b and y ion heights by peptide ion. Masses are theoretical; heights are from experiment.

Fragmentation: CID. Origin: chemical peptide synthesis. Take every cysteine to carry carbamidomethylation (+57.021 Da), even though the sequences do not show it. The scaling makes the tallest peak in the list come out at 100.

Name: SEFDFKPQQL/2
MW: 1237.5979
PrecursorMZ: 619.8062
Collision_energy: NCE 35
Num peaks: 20
217.082 57 b2+
260.160 16 y2+
364.150 29 b3+
388.219 3 y3+
438.235 2 y7++
479.177 42 b4+
485.272 99 y4+
490.230 4 b8++
511.769 100 y8++
554.259 95 b9++
576.290 4 y9++
613.367 60 y5+
626.246 59 b5+
754.341 40 b6+
760.435 69 y6+
851.393 1 b7+
875.462 64 y7+
979.452 60 b8+
1022.531 95 y8+
1107.510 5 b9+

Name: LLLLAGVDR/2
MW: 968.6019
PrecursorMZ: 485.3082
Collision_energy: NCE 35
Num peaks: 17
175.119 2 y1+
227.175 46 b2+
290.146 6 y2+
340.259 35 b3+
372.224 15 y7++
389.214 7 y3+
428.766 2 y8++
446.236 82 y4+
453.344 34 b4+
517.273 73 y5+
524.381 53 b5+
581.402 6 b6+
630.357 48 y6+
680.471 5 b7+
743.441 100 y7+
795.497 2 b8+
856.525 2 y8+

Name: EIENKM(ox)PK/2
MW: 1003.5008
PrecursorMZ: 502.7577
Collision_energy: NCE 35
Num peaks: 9
244.166 50 y2+
317.173 50 y5++
372.177 50 b3+
381.694 50 y6++
391.201 50 y3+
438.236 75 y7++
486.219 50 b4+
633.339 50 y5+
762.381 100 y6+

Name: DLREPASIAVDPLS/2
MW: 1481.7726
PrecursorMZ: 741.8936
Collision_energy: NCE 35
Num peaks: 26
316.187 29 y3+
385.219 9 b3+
431.214 40 y4+
441.738 6 b8++
477.256 3 b9++
514.262 9 b4+
526.790 11 b10++
530.282 9 y5+
584.304 11 b11++
601.319 34 y6+
611.315 6 b5+
627.838 11 y12++
632.830 29 b12++
682.352 11 b6+
684.380 6 y13++
689.372 77 b13++
714.403 100 y7+
769.384 6 b7+
801.435 6 y8+
872.472 6 y9+
882.468 46 b8+
953.505 17 b9+
969.525 9 y10+
1052.573 91 b10+
1098.568 11 y11+
1167.600 71 b11+

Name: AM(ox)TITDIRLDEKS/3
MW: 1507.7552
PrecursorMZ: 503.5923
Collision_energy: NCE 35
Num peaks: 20
219.080 8 b2+
234.145 1 y2+
320.127 4 b3+
363.187 10 y3+
374.203 1 y6++
430.745 100 y7++
433.212 4 b4+
459.739 4 b8++
478.214 2 y4+
488.259 5 y8++
516.281 1 b9++
534.259 1 b5+
538.783 11 y9++
573.795 7 b10++
595.325 23 y10++
638.316 4 b11++
645.849 73 y11++
649.286 13 b6+
702.364 5 b12++
719.366 3 y12++

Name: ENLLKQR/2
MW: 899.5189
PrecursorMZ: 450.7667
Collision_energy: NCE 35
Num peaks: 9
175.119 14 y1+
244.093 29 b2+
303.178 71 y2+
329.224 29 y5++
357.177 43 b3+
386.245 71 y6++
431.272 100 y3+
544.357 86 y4+
657.441 43 y5+

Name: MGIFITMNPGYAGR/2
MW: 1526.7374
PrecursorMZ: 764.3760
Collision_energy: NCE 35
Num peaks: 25
232.140 3 y2+
302.153 5 b3+
303.178 8 y3+
449.222 14 b4+
466.241 5 y4+
483.727 1 y9++
523.262 3 y5+
562.306 21 b5+
613.803 13 y11++
620.315 70 y6+
663.353 16 b6+
670.345 4 y12++
698.856 3 y13++
734.358 58 y7+
794.394 10 b7+
865.398 35 y8+
908.437 13 b8+
966.446 100 y9+
1005.490 1 b9+
1062.511 3 b10+
1079.530 29 y10+
1225.574 6 b11+
1226.599 16 y11+
1296.612 4 b12+
1353.633 3 b13+

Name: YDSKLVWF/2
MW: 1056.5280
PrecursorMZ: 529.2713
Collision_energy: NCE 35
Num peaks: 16
166.086 40 y1+
279.098 33 b2+
352.166 81 y2+
366.130 3 b3+
390.226 3 y6++
446.732 49 b7++
447.740 27 y7++
451.234 10 y3+
494.225 4 b4+
564.318 3 y4+
607.309 8 b5+
692.413 5 y5+
706.377 100 b6+
779.445 67 y6+
892.456 92 b7+
894.472 8 y7+

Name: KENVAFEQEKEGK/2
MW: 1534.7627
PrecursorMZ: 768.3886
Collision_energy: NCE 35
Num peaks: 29
258.145 3 b2+
333.177 8 y3+
372.188 2 b3+
461.272 10 y4+
471.256 6 b4+
497.746 2 y8++
533.264 3 y9++
542.293 9 b5+
582.798 2 y10++
590.314 7 y5+
602.304 2 b10++
639.820 18 y11++
666.825 23 b11++
689.362 13 b6+
695.336 18 b12++
704.341 100 y12++
718.373 13 y6+
818.404 15 b7+
847.416 21 y7+
946.463 6 b8+
994.484 43 y8+
1065.521 55 y9+
1075.505 21 b9+
1164.589 11 y10+
1203.600 17 b10+
1278.632 15 y11+
1332.643 12 b11+
1389.664 4 b12+
1407.675 8 y12+

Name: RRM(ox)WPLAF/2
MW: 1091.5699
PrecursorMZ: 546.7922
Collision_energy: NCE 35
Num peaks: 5
350.207 17 y3+
428.734 17 b6++
447.260 33 y4+
464.253 100 b7++
633.340 17 y5+

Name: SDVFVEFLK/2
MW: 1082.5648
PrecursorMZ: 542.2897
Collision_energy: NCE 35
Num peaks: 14
203.066 12 b2+
260.197 3 y2+
302.135 30 b3+
407.265 11 y3+
441.260 25 y7++
449.203 19 b4+
536.308 18 y4+
548.271 3 b5+
635.376 51 y5+
677.314 7 b6+
782.445 100 y6+
824.383 34 b7+
881.513 41 y7+
937.467 10 b8+

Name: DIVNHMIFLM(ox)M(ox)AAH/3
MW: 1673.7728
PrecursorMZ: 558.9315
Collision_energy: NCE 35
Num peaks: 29
227.114 1 y2+
229.118 6 b2+
296.615 3 y5++
298.151 3 y3+
328.187 1 b3+
353.157 11 y6++
355.668 2 b6++
412.210 11 b7++
426.691 42 y7++
445.186 9 y4+
483.233 4 y8++
485.744 8 b8++
542.286 16 b9++
548.753 3 y9++
579.289 1 b5+
592.222 24 y5+
615.804 4 b10++
617.282 2 y10++
674.304 15 y11++
689.322 5 b11++
705.306 13 y6+
710.329 7 b6+
723.838 100 y12++
724.840 21 b12++
760.359 4 b13++
823.413 19 b7+
852.374 17 y7+
970.482 10 b8+
1083.566 2 b9+

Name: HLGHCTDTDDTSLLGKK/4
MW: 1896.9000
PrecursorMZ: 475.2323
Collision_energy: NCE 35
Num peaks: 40
147.113 4 y1+
223.119 16 b4++
251.150 8 b2+
279.702 10 y5++
303.134 7 b5++
308.172 5 b3+
323.218 12 y6++
332.229 47 y3+
353.658 6 b6++
373.742 47 y7++
411.172 13 b7++
418.500 4 b11+++
431.256 17 y8++
431.889 7 y12+++
445.313 89 y4+
447.511 5 b12+++
461.695 13 b8++
485.205 14 b13+++
488.769 1 y9++
519.209 25 b9++
522.900 4 b14+++
530.919 2 y14+++
539.293 13 y10++
549.926 17 y15+++
558.397 29 y5+
576.722 100 b10++
584.605 6 b16+++
587.621 24 y16+++
596.806 20 y11++
605.261 8 b5+
627.246 31 b11++
645.429 23 y6+
647.330 16 y12++
670.762 36 b12++
706.309 1 b6+
727.304 33 b13++
746.477 4 y7+
783.846 2 b14++
812.357 2 b15++
821.336 2 b7+

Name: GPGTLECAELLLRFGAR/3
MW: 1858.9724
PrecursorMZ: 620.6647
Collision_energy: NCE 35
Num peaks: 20
212.103 2 b3+
313.151 6 b4+
360.219 1 y6++
416.761 3 y7++
426.235 5 b5+
450.246 1 y4+
473.303 12 y8++
537.825 6 y9++
555.277 3 b6+
573.343 7 y10++
606.347 3 y5+
653.358 44 y11++
705.874 1 b13++
717.880 100 y12++
719.431 22 y6+
774.422 98 y13++
786.345 1 b8+
824.946 28 y14++
853.456 85 y15++
915.388 2 b9+